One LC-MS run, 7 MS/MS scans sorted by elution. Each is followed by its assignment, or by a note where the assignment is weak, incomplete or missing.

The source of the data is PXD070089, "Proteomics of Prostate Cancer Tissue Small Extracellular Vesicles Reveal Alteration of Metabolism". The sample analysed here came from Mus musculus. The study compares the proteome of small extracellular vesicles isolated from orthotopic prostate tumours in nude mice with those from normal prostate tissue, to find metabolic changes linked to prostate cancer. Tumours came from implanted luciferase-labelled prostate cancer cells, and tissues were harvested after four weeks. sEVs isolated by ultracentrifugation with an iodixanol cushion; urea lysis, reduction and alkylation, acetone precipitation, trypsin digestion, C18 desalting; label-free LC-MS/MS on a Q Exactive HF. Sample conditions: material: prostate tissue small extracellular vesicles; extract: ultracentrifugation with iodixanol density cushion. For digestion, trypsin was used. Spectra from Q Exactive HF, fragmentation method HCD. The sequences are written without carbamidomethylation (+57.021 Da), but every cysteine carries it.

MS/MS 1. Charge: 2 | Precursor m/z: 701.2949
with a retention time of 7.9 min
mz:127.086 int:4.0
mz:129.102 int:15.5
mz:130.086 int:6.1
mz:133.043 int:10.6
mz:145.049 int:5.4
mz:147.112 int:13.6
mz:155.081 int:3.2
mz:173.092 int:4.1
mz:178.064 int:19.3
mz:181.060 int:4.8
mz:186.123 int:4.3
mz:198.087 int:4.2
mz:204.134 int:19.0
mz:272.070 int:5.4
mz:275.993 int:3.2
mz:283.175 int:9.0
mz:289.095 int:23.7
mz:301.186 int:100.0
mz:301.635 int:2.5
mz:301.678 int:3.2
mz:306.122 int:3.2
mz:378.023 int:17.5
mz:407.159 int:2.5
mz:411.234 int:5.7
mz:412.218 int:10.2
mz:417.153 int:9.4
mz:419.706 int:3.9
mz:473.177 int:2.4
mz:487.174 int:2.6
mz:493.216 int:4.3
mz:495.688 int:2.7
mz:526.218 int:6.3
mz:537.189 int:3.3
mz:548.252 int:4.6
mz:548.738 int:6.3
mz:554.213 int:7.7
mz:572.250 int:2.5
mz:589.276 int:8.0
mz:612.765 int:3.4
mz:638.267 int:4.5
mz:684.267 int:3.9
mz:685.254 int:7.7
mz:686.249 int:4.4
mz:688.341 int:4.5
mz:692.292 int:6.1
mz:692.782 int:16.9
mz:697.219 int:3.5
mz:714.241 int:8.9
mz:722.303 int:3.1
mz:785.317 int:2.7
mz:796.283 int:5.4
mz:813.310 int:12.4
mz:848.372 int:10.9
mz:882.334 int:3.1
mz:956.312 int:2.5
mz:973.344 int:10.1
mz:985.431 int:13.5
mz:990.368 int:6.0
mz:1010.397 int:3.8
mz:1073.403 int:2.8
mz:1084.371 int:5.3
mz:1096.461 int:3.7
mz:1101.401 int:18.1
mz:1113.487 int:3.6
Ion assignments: y1 at 147.112; y2 at 204.134; y3 at 301.186; y5 at 589.276; y6 at 688.341; y7 at 848.372; y8 at 985.431; y8++ at 493.216; y9 at 1113.487; b2 at 289.095; b3 at 417.153; b4 at 554.213; b5 at 714.241; b6 at 813.310; b6++ at 407.159; b7 at 973.344; b7++ at 487.174; b8 at 1101.401; y1-H2O at 129.102; y1-NH3 at 130.086; y2-H2O at 186.123; y3-H2O at 283.175; y4-H2O at 411.234; y4-NH3 at 412.218; y5-NH3 at 572.250; y9-NH3 at 1096.461; y9-NH3++ at 548.738; y10-NH3++ at 612.765; b2-NH3 at 272.070; b4-NH3 at 537.189; b5-NH3 at 697.219; b6-NH3 at 796.283; b7-NH3 at 956.312; b8-NH3 at 1084.371; a1 at 133.043; a4 at 526.218; a5 at 686.249; a6 at 785.317; a8 at 1073.403; prec-H2O++ at 692.292; prec-NH3++ at 692.782; internal PG-CO at 127.086; internal PG at 155.081
Leading candidate: CQQHCVCQPGK (confidence 0.99)
Modifications: only the fixed ones
Calculated monoisotopic mass: 1400.5748 Da
Share of listed intensity explained: 79%
Stretches of unproven order: C1-Q2

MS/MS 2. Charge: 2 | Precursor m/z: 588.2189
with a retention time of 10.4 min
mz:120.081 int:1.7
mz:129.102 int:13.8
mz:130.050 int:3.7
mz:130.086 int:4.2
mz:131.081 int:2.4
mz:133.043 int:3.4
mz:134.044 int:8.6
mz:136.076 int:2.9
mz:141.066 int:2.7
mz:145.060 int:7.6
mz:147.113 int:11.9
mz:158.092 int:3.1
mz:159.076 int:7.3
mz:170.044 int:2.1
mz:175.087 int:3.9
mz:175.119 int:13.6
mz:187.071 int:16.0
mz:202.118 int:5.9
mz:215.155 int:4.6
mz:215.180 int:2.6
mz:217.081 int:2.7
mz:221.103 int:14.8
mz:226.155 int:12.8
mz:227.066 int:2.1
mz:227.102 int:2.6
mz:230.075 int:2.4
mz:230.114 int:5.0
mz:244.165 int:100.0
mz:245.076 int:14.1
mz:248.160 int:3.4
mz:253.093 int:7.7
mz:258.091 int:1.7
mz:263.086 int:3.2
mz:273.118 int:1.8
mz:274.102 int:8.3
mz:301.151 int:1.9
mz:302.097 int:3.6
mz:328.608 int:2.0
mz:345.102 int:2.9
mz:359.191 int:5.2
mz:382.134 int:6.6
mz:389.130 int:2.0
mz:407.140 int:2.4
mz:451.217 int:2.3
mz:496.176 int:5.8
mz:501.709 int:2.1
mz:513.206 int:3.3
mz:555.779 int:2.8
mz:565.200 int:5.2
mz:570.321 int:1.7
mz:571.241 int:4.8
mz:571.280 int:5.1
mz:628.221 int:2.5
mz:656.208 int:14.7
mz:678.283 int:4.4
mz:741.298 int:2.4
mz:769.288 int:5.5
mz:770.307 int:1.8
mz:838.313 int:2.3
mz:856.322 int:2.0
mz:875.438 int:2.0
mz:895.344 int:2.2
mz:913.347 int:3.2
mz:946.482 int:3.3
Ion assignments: y1 at 134.044; y2 at 263.086; y4 at 407.140; b2 at 253.093; b3 at 382.134; b4 at 496.176; b5 at 656.208; b5++ at 328.608; b6 at 769.288; b7 at 856.322; b8 at 913.347; y2-H2O at 245.076; y3-H2O at 302.097; y4-H2O at 389.130; b7-H2O at 838.313; b8-H2O at 895.344; a6 at 741.298; internal SGE at 274.102; imm(C(cam)) at 133.043
Leading candidate: DHENCISGED (confidence 0.99)
Modifications: only the fixed ones
Calculated monoisotopic mass: 1174.4197 Da
Share of listed intensity explained: 24%
Source protein: Pregnancy zone protein (Pzp, Q61838)
Stretches of unproven order: D1-H2

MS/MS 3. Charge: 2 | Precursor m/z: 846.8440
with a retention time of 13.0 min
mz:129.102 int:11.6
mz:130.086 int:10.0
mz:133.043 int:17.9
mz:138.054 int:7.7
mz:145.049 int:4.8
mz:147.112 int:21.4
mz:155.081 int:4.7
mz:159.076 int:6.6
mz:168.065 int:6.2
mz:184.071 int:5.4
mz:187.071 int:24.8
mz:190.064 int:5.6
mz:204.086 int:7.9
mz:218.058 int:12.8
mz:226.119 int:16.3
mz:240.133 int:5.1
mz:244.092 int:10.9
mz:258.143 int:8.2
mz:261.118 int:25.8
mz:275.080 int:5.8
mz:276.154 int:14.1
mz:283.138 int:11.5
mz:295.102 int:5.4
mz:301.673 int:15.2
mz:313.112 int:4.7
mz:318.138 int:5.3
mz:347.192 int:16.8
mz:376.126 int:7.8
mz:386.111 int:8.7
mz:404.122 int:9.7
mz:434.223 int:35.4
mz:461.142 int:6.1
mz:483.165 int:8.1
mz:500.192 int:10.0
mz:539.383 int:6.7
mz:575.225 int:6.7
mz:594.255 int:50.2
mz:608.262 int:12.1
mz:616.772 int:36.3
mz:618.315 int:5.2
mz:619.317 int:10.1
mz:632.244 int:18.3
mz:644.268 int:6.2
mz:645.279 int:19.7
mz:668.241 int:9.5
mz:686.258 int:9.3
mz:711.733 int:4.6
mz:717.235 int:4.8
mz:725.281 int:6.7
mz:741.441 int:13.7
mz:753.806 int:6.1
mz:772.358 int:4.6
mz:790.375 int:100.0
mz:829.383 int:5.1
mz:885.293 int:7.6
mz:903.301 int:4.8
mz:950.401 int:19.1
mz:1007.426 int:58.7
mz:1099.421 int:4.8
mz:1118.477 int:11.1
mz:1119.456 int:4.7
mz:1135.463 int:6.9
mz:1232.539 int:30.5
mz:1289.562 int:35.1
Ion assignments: y1 at 147.112; y2 at 276.154; y3 at 347.192; y4 at 434.223; y5 at 594.255; y7 at 790.375; y8 at 950.401; y9 at 1007.426; y11 at 1232.539; y11++ at 616.772; y12 at 1289.562; y12++ at 645.279; y14++ at 753.806; b2 at 187.071; b3 at 244.092; b4 at 404.122; b5 at 461.142; b7 at 686.258; b9 at 903.301; b11 at 1099.421; y1-H2O at 129.102; y1-NH3 at 130.086; y2-H2O at 258.143; y7-H2O at 772.358; y11-NH3++ at 608.262; b4-H2O at 386.111; b7-H2O at 668.241; b9-H2O at 885.293; a2 at 159.076; a4 at 376.126; internal GP at 155.081; internal GC-CO at 190.064; internal GC at 218.058; internal PQ at 226.119; internal GCG at 275.080; internal GPQ at 283.138; internal PVCSAE at 644.268; imm(C(cam)) at 133.043
Leading candidate: GEGCGPQGCPVCSAEK (confidence 0.99)
Modifications: only the fixed ones
Calculated monoisotopic mass: 1691.6702 Da
Share of listed intensity explained: 76%
Source protein: Mucin-2 (Fcgbpl1, E9PVG8)
Stretches of unproven order: G1-E2, P6-Q7, P10-V11

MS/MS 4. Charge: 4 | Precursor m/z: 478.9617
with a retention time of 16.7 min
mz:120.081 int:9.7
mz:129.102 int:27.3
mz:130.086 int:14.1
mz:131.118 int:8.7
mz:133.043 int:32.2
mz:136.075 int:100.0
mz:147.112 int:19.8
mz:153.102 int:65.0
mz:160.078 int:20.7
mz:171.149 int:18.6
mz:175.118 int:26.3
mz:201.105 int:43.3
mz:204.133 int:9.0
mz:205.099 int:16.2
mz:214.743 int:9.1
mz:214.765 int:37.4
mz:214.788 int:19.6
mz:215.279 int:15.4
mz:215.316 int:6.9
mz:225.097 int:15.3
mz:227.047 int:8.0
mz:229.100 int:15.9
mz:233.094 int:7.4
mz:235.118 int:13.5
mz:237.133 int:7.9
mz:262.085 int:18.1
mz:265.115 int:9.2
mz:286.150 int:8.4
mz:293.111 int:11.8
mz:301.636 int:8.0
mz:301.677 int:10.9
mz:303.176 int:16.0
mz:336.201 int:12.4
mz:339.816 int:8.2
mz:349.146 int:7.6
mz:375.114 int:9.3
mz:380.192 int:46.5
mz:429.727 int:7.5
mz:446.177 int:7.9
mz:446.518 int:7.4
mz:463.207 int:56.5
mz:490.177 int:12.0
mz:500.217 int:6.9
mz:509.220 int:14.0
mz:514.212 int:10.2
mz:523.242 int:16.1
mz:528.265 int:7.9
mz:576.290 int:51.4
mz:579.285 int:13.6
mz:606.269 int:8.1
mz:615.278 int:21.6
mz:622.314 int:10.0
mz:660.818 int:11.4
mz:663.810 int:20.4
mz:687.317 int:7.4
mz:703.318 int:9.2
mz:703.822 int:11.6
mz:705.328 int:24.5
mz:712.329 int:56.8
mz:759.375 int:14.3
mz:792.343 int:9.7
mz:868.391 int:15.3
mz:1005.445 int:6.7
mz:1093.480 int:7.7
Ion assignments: y1 at 175.118; y2 at 303.176; y3 at 463.207; y4 at 576.290; y5 at 705.328; y6 at 868.391; y7 at 1005.445; y9++ at 615.278; y10++ at 663.810; y11++ at 712.329; y12++ at 792.343; b2 at 229.100; b4 at 490.177; b9+++ at 349.146; b11+++ at 446.518; y2-NH3 at 286.150; y3-NH3 at 446.177; y5-H2O at 687.317; y9-H2O++ at 606.269; y11-H2O++ at 703.318; y11-NH3++ at 703.822; b9-H2O++ at 514.212; a2 at 201.105; internal MT-CO at 205.099; internal HS at 225.097; internal MT at 233.094; internal PH at 235.118; internal TC at 262.085; internal YE-CO at 265.115; internal YE at 293.111; imm(C(cam)) at 133.043; imm(Y) at 136.075
Leading candidate: PMTCPPHSHYELCQR (confidence 0.99)
Modifications: only the fixed ones
Calculated monoisotopic mass: 1911.8178 Da
Share of listed intensity explained: 57%
Source protein: Mucin-2 (Fcgbpl1, E9PVG8)
Stretches of unproven order: P1-M2, H7-S8

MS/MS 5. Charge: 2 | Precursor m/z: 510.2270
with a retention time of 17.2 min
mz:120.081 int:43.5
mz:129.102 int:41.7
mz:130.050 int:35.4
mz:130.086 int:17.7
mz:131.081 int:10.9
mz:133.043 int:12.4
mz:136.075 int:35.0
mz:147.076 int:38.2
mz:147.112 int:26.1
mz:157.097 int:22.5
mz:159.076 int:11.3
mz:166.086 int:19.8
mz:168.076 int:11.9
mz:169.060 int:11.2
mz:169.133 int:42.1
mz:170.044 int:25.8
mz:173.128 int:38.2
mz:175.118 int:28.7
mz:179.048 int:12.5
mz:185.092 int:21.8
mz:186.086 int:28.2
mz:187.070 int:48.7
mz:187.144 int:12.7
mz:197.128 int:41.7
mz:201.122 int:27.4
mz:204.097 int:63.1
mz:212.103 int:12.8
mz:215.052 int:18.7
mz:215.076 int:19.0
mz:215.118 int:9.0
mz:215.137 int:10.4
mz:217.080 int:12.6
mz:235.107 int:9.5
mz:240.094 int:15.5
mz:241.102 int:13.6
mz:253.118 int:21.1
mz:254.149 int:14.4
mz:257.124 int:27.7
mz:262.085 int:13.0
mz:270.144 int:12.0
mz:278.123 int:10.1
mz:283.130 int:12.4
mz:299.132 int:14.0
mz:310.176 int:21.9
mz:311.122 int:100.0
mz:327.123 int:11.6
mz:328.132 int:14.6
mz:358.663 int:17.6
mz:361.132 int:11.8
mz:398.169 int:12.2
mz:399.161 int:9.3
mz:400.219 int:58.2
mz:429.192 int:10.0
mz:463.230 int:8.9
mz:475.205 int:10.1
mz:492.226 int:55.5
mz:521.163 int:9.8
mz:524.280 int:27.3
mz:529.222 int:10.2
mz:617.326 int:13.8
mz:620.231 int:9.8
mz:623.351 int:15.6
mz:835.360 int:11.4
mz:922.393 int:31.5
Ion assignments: y1 at 147.112; y4 at 463.230; y7 at 835.360; y8 at 922.393; b2 at 185.092; b3 at 299.132; y1-H2O at 129.102; y1-NH3 at 130.086; y2-NH3 at 201.122; a2 at 157.097
Leading candidate: PSNEEMNAK (confidence 0.75); or other (confidence 0.25)

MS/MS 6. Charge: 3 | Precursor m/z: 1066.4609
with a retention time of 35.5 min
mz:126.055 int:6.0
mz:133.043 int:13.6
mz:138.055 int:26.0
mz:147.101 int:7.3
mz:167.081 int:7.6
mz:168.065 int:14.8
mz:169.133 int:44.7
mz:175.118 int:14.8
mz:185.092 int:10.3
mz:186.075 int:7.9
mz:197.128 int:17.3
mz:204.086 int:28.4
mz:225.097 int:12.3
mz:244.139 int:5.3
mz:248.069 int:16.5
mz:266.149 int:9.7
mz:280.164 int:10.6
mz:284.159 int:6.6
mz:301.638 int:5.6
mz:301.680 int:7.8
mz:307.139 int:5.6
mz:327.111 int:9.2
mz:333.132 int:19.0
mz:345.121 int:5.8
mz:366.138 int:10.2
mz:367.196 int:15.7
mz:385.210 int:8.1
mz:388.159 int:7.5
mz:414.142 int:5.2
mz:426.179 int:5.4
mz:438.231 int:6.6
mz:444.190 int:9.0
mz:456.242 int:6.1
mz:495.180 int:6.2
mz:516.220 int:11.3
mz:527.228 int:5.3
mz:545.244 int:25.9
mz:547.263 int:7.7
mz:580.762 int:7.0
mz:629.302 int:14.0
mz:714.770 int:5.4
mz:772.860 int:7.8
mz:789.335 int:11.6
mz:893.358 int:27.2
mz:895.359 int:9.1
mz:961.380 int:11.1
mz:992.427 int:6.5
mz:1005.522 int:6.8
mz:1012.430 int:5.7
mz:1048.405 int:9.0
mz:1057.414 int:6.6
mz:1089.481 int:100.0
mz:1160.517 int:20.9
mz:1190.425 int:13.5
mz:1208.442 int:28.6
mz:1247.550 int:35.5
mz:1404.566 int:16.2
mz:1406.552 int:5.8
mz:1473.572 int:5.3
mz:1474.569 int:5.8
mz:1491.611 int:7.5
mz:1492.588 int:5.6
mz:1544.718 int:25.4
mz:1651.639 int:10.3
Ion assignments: y1 at 175.118; y7 at 895.359; b2 at 225.097; b3 at 388.159; b4 at 516.220; b5 at 629.302; b6 at 789.335; b8 at 961.380; b9 at 1048.405; b10 at 1208.442; b12 at 1404.566; b13 at 1491.611; b14 at 1651.639; b10-H2O at 1190.425; b13-H2O at 1473.572; b13-NH3 at 1474.569; internal PVS-H2O at 266.149; internal PVS at 284.159; internal SCP-H2O at 327.111; internal SCP at 345.121; internal PSLS at 385.210; internal SCPV at 444.190; internal PSLSA at 456.242; imm(C(cam)) at 133.043
Leading candidate: SHYQLCGDSCPVSCPSLSAPVGCETICR (confidence 0.90)
Modifications: only the fixed ones
Calculated monoisotopic mass: 3196.3504 Da
Share of listed intensity explained: 30%
Stretches of unproven order: S1-H2, G7-D8, P11-V12, P15-V21, G22-C27

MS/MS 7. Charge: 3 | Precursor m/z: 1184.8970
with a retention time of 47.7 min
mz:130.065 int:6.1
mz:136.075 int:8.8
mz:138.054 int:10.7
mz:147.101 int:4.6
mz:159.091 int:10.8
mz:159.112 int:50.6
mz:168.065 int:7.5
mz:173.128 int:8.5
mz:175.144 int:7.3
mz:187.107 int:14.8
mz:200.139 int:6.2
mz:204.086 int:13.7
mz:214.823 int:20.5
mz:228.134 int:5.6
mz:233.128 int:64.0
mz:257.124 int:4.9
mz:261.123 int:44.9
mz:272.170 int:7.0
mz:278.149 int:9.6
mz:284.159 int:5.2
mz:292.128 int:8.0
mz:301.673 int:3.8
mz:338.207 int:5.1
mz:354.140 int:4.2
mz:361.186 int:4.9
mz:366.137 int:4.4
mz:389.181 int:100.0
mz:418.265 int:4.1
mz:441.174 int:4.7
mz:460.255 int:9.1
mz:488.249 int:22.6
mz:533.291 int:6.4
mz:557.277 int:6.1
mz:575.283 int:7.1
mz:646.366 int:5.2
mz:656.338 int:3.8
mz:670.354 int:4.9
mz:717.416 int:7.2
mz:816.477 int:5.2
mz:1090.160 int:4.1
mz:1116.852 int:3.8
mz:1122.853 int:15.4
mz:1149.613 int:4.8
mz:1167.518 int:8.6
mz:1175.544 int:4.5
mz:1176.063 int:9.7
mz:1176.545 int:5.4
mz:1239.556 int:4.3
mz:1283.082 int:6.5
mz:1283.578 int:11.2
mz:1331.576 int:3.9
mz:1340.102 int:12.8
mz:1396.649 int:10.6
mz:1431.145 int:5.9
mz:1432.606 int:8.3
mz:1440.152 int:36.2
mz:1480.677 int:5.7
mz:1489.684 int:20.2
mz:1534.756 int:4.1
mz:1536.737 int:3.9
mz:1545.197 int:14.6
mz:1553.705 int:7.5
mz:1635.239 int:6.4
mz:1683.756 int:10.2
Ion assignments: none made
Leading candidate: no peptide assigned